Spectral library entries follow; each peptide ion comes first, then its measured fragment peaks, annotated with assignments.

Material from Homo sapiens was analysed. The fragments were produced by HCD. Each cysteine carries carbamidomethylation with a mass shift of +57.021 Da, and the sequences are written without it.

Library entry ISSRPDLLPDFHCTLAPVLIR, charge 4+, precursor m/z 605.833
110.071(100.0) (immonium H)
120.081(42.2) (immonium F)
129.102(15.7)
155.092(13.5)
169.133(20.3) (int(PV-CO))
173.128(19.3) (a_2)
175.119(45.5) (y_1)
185.165(21.6) (int(VL-CO))
197.128(9.6) (int(PV))
201.124(14.1) (b_2)
213.087(18.8) (int(PD))
213.159(16.7) (int(VL))
234.123(9.7)
235.492(9.9)
285.134(18.5) (int(FH))
288.203(14.1) (y_2)
323.200(13.3)
401.287(14.7) (y_3)
469.220(17.9)
500.355(14.2) (y_4)
597.409(61.6) (y_5)
656.337(68.7) (b_6)
668.446(36.4) (y_6)
687.341(15.9)
769.419(69.1) (b_7)
770.804(9.6)
805.382(17.9)
854.508(10.1) (a_8)
882.505(13.4) (b_8)
882.578(29.7) (y_8)
883.505(16.3)
905.211(12.0)
918.459(18.3)
981.497(35.5)
1042.609(48.7) (y_9)
1301.248(10.7)
1309.422(9.6)
1723.410(9.9)
1952.852(9.6)
1968.977(12.2)
Estimated confidence: near certain, 99%